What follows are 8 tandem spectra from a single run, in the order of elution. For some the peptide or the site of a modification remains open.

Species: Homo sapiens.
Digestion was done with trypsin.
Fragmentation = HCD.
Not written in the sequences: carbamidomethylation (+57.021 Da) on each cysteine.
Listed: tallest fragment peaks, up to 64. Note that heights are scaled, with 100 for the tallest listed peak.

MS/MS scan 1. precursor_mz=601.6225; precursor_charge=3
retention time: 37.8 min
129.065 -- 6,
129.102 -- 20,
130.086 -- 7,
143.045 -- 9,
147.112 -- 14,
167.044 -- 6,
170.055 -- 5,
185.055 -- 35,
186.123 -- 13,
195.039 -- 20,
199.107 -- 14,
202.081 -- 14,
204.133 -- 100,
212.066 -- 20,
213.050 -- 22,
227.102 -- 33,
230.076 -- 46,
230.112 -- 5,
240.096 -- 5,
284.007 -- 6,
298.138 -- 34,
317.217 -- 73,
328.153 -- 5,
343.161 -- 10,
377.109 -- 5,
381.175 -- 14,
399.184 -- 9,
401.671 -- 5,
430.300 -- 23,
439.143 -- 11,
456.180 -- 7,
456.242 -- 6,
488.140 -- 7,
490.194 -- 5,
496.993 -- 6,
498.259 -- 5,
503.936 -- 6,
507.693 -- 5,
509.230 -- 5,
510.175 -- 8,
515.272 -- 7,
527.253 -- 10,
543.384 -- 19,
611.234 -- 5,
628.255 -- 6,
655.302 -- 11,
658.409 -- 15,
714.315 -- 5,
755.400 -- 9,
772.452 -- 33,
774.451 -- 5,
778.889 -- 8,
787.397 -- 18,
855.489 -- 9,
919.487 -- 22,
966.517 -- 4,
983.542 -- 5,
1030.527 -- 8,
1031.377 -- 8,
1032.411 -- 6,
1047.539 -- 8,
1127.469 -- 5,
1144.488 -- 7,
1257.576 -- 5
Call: DNPEATQQM[Oxidation]NDLIIGK
Probability: 99%
Other contenders: none
What each peak is:
204.133	y2
317.217	y3
230.076	b2
298.138	internal-PEA
227.102	internal-PE
772.452	y7
430.300	y4
213.050	b2-NH3
919.487	y8
129.102	y1-H2O
212.066	b2-H2O
543.384	y5
787.397	y14 2+
658.409	y6
202.081	a2
147.112	y1
199.107	internal-PE-CO
186.123	y2-H2O
439.143	b4-NH3
655.302	internal-PEATQQ
343.161	internal-NDL
399.184	internal-PEAT
855.489	y8-CH4SO
755.400	y14-CH4SO 2+
1047.539	y9
1030.527	y9-NH3
515.272	y9-H2O 2+
130.086	y1-NH3
628.255	b6
456.242	internal-NDLI
230.112	internal-TQ
983.542	y9-CH4SO
490.194	internal-M[Oxidation]NDL
377.109	internal-M[Oxidation]ND

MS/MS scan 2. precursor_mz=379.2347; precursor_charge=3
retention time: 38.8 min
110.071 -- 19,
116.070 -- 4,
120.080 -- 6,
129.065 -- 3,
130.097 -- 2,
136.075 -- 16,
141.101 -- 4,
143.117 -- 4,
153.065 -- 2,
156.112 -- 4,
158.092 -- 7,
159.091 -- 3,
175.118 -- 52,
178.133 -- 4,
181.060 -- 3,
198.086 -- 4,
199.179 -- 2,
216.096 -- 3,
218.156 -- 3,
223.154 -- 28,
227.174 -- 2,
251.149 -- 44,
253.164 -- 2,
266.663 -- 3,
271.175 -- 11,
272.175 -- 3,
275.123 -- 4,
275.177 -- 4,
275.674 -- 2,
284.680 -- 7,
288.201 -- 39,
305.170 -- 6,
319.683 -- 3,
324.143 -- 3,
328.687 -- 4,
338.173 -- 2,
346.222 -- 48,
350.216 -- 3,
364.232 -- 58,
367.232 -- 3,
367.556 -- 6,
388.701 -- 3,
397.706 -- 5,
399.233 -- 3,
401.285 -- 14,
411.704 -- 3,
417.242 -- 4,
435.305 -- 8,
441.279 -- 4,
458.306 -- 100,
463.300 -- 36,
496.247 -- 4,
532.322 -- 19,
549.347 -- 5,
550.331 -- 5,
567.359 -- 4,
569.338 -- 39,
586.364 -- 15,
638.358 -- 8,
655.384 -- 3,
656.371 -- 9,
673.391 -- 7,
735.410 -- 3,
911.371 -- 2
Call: HILVSQGLIR
Probability: 99%
Other contenders: none
What each peak is:
458.306	y4
364.232	b3
175.118	y1
346.222	b3-H2O
251.149	b2
569.338	y5-NH3
288.201	y2
463.300	b4
223.154	a2
532.322	b5-H2O
110.071	immonium H
586.364	y5
401.285	y3
271.175	y2-NH3
656.371	y6-NH3
435.305	a4
158.092	y1-NH3
673.391	y6
550.331	b5
328.687	y6-NH3 2+
441.279	y4-NH3
198.086	internal-SQ-H2O
655.384	y6-H2O
216.096	internal-SQ
266.663	b5-H2O 2+
735.410	b7
199.179	internal-IL-CO
227.174	internal-IL

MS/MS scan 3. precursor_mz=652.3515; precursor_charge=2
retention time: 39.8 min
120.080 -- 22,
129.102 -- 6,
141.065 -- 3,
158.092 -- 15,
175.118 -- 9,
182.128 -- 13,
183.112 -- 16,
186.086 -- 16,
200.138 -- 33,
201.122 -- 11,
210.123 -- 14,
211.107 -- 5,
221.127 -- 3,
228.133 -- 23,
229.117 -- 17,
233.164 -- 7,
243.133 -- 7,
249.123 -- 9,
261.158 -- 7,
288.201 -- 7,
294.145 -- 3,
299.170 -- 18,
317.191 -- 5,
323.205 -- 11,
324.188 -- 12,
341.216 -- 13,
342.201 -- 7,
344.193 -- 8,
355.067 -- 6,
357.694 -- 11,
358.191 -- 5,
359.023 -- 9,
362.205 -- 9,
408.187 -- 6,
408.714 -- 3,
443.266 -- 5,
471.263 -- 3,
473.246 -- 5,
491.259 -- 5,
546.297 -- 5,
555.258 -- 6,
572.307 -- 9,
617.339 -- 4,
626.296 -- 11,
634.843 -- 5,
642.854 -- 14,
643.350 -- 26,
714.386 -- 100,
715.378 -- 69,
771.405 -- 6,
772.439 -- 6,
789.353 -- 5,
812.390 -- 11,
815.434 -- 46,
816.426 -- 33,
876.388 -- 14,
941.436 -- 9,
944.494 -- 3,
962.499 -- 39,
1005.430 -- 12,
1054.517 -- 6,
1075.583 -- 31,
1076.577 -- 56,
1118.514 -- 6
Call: Q[Deamidated]VLFTPATQAAR
Probability: 70%
Other contenders: QVLFTPATQAAR picked at isotope +1 - 30%
The extra dalton could be deamidation or an isotope peak.
What each peak is under the best match:
714.386	y7
815.434	y8
962.499	y9
1075.583	y10
643.350	p-H2O 2+
120.080	immonium F
229.117	b2
158.092	y1-NH3
324.188	b3-H2O
201.122	a2
357.694	y7 2+
572.307	b5-H2O
175.118	y1
249.123	internal-FT
362.205	internal-LFT
344.193	internal-LFT-H2O
233.164	internal-LF-CO
342.201	b3
261.158	internal-LF
546.297	y5
317.191	y3
473.246	y9-NH3 2+
211.107	b2-H2O
617.339	y6
944.494	y9-H2O
221.127	internal-FT-CO
471.263	b4-H2O

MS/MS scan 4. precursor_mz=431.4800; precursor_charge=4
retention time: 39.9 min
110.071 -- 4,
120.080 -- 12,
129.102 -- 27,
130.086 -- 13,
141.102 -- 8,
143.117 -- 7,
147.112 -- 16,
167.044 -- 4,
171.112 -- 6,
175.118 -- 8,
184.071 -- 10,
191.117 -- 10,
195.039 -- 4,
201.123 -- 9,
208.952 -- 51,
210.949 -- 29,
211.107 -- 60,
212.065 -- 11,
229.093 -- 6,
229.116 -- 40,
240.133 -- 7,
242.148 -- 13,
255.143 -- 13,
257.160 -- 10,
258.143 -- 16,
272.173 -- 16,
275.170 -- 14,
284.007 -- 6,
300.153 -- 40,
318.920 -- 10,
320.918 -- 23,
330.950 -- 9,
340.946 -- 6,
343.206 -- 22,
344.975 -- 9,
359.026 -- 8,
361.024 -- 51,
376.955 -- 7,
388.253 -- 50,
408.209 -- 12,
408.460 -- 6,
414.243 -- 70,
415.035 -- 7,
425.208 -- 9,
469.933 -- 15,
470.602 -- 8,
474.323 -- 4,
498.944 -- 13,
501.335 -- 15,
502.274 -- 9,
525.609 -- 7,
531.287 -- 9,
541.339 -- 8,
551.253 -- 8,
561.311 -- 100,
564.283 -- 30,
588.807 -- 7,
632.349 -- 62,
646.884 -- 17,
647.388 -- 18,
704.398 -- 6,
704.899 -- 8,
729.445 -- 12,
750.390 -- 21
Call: NNSN[Deamidated]GHQLKDLILQK
Probability: 95%
Other contenders: none
What each peak is:
388.253	y3
129.102	y1-H2O
647.388	y11 2+ isotope
646.884	y11 2+
147.112	y1
258.143	y2-NH3
501.335	y4
469.933	y12 3+
275.170	y2
130.086	y1-NH3
498.944	y13 3+
729.445	y6
212.065	b2-NH3
257.160	y2-H2O
704.899	y12 2+ isotope
704.398	y12 2+
229.093	b2
110.071	immonium H

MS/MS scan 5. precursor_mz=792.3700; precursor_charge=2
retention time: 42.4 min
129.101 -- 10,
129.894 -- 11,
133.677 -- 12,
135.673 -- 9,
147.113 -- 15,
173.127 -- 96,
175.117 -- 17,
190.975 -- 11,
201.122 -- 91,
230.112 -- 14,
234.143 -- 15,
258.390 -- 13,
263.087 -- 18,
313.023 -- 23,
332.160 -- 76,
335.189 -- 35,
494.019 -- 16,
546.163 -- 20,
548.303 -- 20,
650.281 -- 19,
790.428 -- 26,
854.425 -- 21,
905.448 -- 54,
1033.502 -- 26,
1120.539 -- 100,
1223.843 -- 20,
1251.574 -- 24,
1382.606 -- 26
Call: SIMMSQDLENVTSK picked at isotope +1
Probability: 90%
Other contenders: none
What each peak is:
1120.539	y10
173.127	a2
201.122	b2
332.160	b3
905.448	y8
335.189	y3
1033.502	y9
1382.606	y12
790.428	y7
1251.574	y11
548.303	y5
263.087	internal-MM
147.113	y1
234.143	y2
129.101	y1-H2O

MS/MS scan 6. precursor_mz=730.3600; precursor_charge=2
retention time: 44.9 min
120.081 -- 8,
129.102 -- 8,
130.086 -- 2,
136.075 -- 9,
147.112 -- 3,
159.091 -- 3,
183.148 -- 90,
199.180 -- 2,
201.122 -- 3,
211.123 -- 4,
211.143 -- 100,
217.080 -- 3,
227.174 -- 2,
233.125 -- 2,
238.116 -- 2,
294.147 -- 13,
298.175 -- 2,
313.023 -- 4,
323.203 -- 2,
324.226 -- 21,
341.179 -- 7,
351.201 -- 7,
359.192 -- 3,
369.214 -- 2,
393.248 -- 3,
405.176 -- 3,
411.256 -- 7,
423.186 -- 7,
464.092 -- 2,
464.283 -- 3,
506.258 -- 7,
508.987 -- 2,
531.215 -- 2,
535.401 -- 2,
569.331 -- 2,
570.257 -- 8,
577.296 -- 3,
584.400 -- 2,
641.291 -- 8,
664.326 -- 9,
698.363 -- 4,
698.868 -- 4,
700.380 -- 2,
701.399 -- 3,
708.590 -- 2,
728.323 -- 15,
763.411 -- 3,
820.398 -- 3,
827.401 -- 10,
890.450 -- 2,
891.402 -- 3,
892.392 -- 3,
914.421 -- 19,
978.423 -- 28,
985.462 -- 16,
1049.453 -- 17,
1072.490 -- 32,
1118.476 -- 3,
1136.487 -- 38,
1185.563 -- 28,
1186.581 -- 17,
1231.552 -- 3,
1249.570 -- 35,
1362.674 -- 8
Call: PLLSASYSAFEM[Oxidation]K
Probability: 99%
Other contenders: none
What each peak is:
211.143	b2
183.148	a2
1136.487	y10
1249.570	y11
1072.490	y10-CH4SO
978.423	y8
324.226	b3
914.421	y8-CH4SO
1049.453	y9
985.462	y9-CH4SO
728.323	y6
294.147	y2
664.326	y6-CH4SO
136.075	immonium Y
120.081	immonium F
570.257	y4
129.102	y1-H2O
641.291	y5
411.256	b4
506.258	y4-CH4SO
423.186	y3
698.868	p-CH4SO 2+ isotope
698.363	p-CH4SO 2+
147.112	y1
359.192	y3-CH4SO
577.296	y5-CH4SO
201.122	internal-LS
1231.552	y11-H2O
464.283	b5-H2O
393.248	b4-H2O
1118.476	y10-H2O
405.176	y3-H2O
227.174	internal-LL
890.450	b9
569.331	b6
130.086	y1-NH3
199.180	internal-LL-CO

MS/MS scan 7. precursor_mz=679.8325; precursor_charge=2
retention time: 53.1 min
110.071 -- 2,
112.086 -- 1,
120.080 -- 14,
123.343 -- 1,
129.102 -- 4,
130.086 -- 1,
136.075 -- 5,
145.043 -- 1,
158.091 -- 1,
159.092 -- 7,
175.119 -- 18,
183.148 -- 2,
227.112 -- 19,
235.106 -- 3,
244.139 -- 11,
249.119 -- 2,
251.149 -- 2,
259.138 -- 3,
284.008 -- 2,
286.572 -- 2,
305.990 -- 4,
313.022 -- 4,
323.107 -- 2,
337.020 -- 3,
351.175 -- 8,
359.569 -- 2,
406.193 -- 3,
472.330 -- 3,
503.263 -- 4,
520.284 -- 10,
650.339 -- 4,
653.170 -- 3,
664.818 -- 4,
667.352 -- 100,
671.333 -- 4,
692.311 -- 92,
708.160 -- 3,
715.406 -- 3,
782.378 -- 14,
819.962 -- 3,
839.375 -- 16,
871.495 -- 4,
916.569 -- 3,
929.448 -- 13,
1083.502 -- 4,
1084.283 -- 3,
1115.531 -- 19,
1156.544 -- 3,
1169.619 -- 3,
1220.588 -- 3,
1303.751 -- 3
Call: SRWFDFPFTR
Probability: 99%
Other contenders: none
What each peak is:
667.352	y5
692.311	b5
227.112	b2-NH3
1115.531	y8
175.119	y1
839.375	b6
120.080	immonium F
782.378	y6
929.448	y7
244.139	b2
520.284	y4
159.092	immonium W
503.263	y4-NH3
1083.502	b8
259.138	y2-NH3
158.091	y1-NH3
112.086	immonium R-NH3

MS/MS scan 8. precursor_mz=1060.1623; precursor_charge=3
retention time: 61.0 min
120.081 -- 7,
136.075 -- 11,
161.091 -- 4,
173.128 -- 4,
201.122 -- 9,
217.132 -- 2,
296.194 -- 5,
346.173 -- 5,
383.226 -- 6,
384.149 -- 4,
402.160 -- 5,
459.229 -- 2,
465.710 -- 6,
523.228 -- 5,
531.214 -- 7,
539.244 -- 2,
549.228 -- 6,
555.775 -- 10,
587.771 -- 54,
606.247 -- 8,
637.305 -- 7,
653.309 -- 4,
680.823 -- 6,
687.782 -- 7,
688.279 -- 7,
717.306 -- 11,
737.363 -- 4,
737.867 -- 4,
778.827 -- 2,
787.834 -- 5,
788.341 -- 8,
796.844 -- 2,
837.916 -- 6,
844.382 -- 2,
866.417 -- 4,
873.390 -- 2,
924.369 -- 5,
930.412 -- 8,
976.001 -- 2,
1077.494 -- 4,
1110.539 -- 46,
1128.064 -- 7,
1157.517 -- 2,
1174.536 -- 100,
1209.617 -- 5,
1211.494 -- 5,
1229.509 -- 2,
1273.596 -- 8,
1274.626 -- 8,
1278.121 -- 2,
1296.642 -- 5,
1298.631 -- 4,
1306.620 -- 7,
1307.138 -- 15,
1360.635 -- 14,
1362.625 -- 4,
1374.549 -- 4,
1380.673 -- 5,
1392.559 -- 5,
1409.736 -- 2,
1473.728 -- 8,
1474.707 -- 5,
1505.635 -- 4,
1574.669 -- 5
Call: TSSGSFGGNEGFTYISLLSVPFGGVGHSGM[Oxidation]GR
Probability: 90%
Other contenders: none
What each peak is:
1174.536	y12
587.771	y12 2+
1110.539	y12-CH4SO
1360.635	y14
717.306	y7
136.075	immonium Y
555.775	y12-CH4SO 2+
201.122	internal-IS
930.412	y10
1274.626	y26-CH4SO 2+
1273.596	y13
606.247	b7-H2O
1473.728	y15
1306.620	y26 2+
637.305	y13 2+
120.081	immonium F
1128.064	y22 2+
549.228	b6-H2O
465.710	y10 2+
680.823	y14 2+
523.228	y5
1296.642	y14-CH4SO
402.160	b5-H2O
1574.669	b16-H2O
1392.559	b14
924.369	b10
1211.494	b13-H2O
1077.494	y11
866.417	y10-CH4SO
653.309	y7-CH4SO
1374.549	b14-H2O
737.867	y15 2+ isotope
737.363	y15 2+
1505.635	b15
161.091	a2
173.128	internal-IS-CO
1229.509	b13
873.390	y9
1278.121	y25 2+
1157.517	y12-NH3
539.244	y11 2+
459.229	y5-CH4SO